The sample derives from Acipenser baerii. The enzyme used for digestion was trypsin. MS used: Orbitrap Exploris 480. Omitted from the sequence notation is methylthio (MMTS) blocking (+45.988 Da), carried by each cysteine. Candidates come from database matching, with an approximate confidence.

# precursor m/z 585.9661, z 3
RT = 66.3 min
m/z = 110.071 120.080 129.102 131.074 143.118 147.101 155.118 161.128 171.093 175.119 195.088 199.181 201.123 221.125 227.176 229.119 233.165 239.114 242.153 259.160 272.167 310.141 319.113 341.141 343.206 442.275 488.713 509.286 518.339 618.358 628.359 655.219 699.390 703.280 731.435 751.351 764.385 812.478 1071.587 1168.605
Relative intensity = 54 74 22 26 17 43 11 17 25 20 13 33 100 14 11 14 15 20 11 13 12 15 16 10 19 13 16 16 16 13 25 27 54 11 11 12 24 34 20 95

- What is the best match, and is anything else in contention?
  DIGTFDGTHLAWVAPR, very high

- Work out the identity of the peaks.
  * 110.07 = H immonium
* 120.08 = F immonium
* 175.12 = y1
* 201.12 = a2
* 229.12 = b2
* 239.11 = int(TH)
* 272.17 = y2
* 343.21 = y3
* 442.28 = y4
* 628.36 = y5
* 699.39 = y6
* 764.39 = y14 2+
* 812.48 = y7

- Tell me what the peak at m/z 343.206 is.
  The peak at m/z 343.206 is the ion y3, which here means the last 3 residues (APR), charge 1+.